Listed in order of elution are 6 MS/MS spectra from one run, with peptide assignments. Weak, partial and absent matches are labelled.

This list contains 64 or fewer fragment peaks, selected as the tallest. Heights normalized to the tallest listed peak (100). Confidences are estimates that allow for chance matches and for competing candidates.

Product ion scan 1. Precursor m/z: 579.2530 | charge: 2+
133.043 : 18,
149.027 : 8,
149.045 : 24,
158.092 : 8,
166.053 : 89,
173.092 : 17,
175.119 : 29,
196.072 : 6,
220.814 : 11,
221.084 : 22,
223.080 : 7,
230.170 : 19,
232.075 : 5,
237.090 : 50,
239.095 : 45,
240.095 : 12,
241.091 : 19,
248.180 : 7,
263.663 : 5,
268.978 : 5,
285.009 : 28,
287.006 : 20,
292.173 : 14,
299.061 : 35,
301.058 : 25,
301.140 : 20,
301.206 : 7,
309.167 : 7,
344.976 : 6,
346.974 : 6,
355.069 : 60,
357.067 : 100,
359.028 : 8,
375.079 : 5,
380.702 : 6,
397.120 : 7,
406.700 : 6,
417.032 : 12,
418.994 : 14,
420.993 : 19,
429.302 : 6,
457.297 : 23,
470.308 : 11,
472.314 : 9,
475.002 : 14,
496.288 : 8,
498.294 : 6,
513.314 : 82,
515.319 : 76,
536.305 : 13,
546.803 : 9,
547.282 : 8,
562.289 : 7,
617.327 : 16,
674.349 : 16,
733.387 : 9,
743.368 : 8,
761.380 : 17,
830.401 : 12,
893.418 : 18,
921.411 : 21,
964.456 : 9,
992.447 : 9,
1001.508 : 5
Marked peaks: {"166.053": "y1", "237.090": "y2", "397.120": "y3", "301.206": "b1", "457.297": "b3", "617.327": "b4", "674.349": "b5", "761.380": "b6", "921.411": "b7", "992.447": "b8", "173.092": "y2-CH4SO", "743.368": "b6-H2O", "429.302": "a3", "733.387": "a6", "893.418": "a7", "964.456": "a8", "133.043": "imm(C(cam))", "230.170": "intact tag"}
Assignment: [TMT6plex]-AGVC[Carbamidomethyl]GSC[Carbamidomethyl]AM[Oxidation]
Conf.: 0.99
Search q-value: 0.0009 | Taxon: Oceanidesulfovibrio marinus | Measured neutral mass: 1156.491 Da

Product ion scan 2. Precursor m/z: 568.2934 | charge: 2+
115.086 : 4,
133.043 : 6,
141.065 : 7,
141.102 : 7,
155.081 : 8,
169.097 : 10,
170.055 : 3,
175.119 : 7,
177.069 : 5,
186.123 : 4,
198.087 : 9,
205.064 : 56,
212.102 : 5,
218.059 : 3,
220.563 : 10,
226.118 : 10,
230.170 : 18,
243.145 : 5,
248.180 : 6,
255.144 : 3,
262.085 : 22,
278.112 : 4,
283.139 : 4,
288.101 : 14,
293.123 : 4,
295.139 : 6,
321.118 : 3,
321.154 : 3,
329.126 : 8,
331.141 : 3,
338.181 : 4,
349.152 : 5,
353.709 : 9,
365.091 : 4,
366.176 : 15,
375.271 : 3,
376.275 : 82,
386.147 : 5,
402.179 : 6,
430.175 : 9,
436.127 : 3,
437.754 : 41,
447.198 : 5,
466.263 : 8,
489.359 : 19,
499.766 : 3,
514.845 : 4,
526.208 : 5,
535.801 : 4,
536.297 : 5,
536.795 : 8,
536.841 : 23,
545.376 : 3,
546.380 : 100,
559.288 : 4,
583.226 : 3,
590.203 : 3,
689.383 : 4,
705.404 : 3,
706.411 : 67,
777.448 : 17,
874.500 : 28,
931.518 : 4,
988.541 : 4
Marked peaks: {"376.275": "y1", "489.359": "y2", "546.380": "y3", "706.411": "y4", "353.709": "y4++", "777.448": "y5", "874.500": "y6", "437.754": "y6++", "931.518": "y7", "466.263": "y7++", "988.541": "y8", "205.064": "b2", "262.085": "b3", "430.175": "b5", "590.203": "b6", "689.383": "y4-NH3", "141.065": "b2-CH4SO", "198.087": "b3-CH4SO", "295.139": "b4-CH4SO", "366.176": "b5-CH4SO", "526.208": "b6-CH4SO", "583.226": "b7-CH4SO", "177.069": "a2", "402.179": "a5", "536.297": "p-CH4SO++", "559.288": "p-H2O++", "141.102": "internal-PA-CO", "155.081": "internal-GP", "169.097": "internal-PA", "212.102": "internal-GGP", "218.059": "internal-C[Carbamidomethyl]G", "226.118": "internal-GPA", "283.139": "internal-GGPA", "329.126": "internal-PAC[Carbamidomethyl]", "331.141": "internal-C[Carbamidomethyl]GI", "386.147": "internal-GPAC[Carbamidomethyl]", "133.043": "imm(C(cam))", "230.170": "intact tag"}
Assignment: M[Oxidation]GGPAC[Carbamidomethyl]GIK[TMT6plex]
Conf.: 0.99
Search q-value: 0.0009 | Measured neutral mass: 1134.572 Da

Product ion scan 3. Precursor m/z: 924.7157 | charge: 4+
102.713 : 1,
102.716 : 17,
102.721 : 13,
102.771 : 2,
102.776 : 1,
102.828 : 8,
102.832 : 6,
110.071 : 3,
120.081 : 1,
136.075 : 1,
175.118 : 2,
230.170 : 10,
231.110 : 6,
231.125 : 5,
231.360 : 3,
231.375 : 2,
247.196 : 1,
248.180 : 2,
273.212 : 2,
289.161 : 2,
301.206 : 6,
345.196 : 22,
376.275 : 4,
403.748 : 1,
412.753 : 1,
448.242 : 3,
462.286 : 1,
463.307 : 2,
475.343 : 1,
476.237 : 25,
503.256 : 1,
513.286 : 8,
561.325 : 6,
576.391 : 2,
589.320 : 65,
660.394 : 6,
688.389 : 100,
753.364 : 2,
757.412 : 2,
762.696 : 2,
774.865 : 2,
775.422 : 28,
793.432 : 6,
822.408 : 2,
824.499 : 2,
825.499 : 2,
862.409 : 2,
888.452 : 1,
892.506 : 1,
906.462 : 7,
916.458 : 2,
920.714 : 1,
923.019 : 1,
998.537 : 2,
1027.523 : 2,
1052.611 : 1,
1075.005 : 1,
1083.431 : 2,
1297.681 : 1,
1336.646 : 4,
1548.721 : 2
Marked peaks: {"376.275": "y1", "463.307": "y2", "576.391": "y3", "998.537": "y7", "1297.681": "y10", "1075.005": "b17++", "762.696": "b18+++", "862.409": "b21+++", "110.071": "imm(H)", "120.081": "imm(F)", "136.075": "imm(Y)", "230.170": "intact tag"}
Assignment: [TMT6plex]-IIDEEQEHANHFDNVAGHIADLGDSYLSK[TMT6plex]
Conf.: 0.90
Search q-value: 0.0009 | Taxon: Oceanidesulfovibrio marinus | Measured neutral mass: 3694.834 Da

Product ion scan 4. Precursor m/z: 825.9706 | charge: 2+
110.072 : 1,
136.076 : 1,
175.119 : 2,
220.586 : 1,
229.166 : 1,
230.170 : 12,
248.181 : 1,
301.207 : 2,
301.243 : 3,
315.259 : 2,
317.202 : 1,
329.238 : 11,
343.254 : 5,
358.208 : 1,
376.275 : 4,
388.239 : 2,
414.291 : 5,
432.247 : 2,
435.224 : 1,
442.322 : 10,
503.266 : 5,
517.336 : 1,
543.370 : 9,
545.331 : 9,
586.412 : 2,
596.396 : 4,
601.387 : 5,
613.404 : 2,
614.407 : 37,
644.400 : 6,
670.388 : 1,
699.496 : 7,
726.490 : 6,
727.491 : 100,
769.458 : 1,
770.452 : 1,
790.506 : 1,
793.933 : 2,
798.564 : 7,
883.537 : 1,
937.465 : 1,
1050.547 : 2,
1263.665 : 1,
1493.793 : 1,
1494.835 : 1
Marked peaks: {"376.275": "y1", "601.387": "y3", "301.207": "b1", "432.247": "b2", "545.331": "b3", "937.465": "b6", "1050.547": "b7", "517.336": "a3", "230.170": "intact tag"}
Assignment: [TMT6plex]-AMISW[Dioxidation]SLPQK[TMT6plex]
Conf.: 0.40
Other possibilities: something unlisted (0.60)
Measured neutral mass: 1649.927 Da

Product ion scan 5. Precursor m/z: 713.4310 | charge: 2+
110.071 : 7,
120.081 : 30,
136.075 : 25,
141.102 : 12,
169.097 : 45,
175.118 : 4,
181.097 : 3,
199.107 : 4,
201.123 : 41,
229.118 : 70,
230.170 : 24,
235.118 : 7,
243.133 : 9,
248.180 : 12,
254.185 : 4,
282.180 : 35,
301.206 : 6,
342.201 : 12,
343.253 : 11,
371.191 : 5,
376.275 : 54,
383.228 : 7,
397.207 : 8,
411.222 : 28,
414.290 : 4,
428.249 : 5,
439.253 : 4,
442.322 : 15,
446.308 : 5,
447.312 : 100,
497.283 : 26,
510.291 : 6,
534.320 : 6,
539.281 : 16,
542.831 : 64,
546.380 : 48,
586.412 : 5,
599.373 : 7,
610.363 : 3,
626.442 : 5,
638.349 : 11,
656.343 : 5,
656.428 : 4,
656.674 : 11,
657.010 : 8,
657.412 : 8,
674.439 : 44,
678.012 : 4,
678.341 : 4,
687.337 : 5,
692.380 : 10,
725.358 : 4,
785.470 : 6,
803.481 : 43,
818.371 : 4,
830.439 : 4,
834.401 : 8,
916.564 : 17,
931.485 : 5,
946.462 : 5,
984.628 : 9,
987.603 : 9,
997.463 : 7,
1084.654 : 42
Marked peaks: {"376.275": "y1", "447.312": "y2", "546.380": "y3", "674.439": "y4", "803.481": "y5", "916.564": "y6", "987.603": "y7", "1084.654": "y8", "542.831": "y8++", "599.373": "y9++", "229.118": "b2", "342.201": "b3", "439.253": "b4", "510.291": "b5", "656.428": "y4-H2O", "657.412": "y4-NH3", "785.470": "y5-H2O", "534.320": "y8-NH3++", "201.123": "a2", "141.102": "internal-PA-CO", "169.097": "internal-PA", "243.133": "internal-LE", "282.180": "internal-LPA", "371.191": "internal-LEQ", "411.222": "internal-PALE", "539.281": "internal-PALEQ", "638.349": "internal-PALEQV", "230.170": "intact tag"}
Assignment: DLLPALEQVAK[TMT6plex]
Conf.: 0.99
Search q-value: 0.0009 | Taxon: Oceanidesulfovibrio marinus | Measured neutral mass: 1424.847 Da

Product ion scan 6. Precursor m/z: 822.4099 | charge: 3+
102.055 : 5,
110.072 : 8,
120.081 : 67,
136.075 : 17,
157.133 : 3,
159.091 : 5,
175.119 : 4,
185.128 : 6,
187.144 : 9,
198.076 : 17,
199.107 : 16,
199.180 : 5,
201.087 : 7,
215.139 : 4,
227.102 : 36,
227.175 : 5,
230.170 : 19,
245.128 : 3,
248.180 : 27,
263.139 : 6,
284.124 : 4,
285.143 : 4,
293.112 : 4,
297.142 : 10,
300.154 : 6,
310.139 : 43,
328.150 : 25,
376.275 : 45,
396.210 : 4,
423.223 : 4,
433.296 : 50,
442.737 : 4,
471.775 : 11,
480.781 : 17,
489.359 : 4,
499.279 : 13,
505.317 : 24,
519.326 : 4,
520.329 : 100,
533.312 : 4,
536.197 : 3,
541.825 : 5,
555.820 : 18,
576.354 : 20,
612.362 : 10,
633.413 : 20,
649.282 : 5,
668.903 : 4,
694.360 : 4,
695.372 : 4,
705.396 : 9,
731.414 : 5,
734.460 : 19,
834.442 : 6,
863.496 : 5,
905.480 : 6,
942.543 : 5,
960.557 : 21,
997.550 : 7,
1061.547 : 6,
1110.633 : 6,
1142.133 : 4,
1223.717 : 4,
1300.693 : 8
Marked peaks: {"376.275": "y1", "433.296": "y2", "520.329": "y3", "633.413": "y4", "734.460": "y5", "863.496": "y6", "960.557": "y7", "480.781": "y7++", "185.128": "b2", "649.282": "b6", "942.543": "y7-H2O", "471.775": "y7-H2O++", "157.133": "a2", "187.144": "internal-TI-CO", "199.107": "internal-PE-CO", "215.139": "internal-TI", "227.102": "internal-PE", "245.128": "internal-FP", "293.112": "internal-YE", "310.139": "internal-PET-H2O", "328.150": "internal-PET", "102.055": "imm(E)", "120.081": "imm(F)", "136.075": "imm(Y)", "230.170": "intact tag"}
Assignment: IAGDYEIDNYFGFPETISGK[TMT6plex]
Conf.: 0.90
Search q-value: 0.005 | Taxon: Oceanidesulfovibrio marinus | Measured neutral mass: 2464.208 Da

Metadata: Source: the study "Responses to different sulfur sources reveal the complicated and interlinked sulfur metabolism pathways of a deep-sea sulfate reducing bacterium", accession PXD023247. The origin of the sample is Oceanidesulfovibrio marinus. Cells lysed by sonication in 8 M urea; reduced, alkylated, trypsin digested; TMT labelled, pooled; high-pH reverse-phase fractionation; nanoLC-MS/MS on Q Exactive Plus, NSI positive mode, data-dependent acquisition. Recorded for this sample: run type: fraction series; strain: CS1; material: cells. The protease here was trypsin. Instrument: Q Exactive Plus; fragmentation: HCD.